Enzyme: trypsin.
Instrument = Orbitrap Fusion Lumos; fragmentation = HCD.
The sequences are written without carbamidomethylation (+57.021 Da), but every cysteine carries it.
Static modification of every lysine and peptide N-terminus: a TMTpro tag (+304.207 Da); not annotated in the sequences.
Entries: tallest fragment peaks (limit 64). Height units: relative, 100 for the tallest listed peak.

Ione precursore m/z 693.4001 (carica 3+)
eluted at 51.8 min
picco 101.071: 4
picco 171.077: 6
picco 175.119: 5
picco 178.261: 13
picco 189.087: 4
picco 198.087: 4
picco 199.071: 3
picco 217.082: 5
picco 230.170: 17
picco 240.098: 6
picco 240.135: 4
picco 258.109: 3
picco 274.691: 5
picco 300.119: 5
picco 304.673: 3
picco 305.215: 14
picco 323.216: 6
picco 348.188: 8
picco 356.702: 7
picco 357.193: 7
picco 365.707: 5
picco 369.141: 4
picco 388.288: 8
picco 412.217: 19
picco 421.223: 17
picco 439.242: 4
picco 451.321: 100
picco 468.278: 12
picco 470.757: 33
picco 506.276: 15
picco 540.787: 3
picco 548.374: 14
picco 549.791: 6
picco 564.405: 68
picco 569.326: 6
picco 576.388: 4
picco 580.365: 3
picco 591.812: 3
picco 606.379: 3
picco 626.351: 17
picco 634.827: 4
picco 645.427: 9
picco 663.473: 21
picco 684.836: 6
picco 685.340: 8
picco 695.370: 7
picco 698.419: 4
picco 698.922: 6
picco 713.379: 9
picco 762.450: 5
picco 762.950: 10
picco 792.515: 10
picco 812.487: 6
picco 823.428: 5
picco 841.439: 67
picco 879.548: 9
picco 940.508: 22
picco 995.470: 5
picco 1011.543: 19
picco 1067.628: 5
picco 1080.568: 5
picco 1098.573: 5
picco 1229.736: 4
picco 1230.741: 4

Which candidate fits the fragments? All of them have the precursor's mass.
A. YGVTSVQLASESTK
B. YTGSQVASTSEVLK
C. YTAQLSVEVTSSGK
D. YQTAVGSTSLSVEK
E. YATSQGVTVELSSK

Answer: B
The matched b and y ions number 2 for A, 14 for B, 4 for C, 6 for D and 4 for E.

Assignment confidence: 90%
Identified fragments: immonium Q 101.071, ST-18 internal 171.077, ST internal 189.087, SE-18 internal 199.071, SE internal 217.082, whole tag 305.215, y1 451.321, b1 468.278, y2 564.405, b2 569.326, b3 626.351, y3 663.473, b4-18 695.370, b4 713.379, y4 792.515, b5-18 823.428, b5 841.439, y5 879.548, b6 940.508, b7 1011.543, y7 1067.628, b8-18 1080.568, b8 1098.573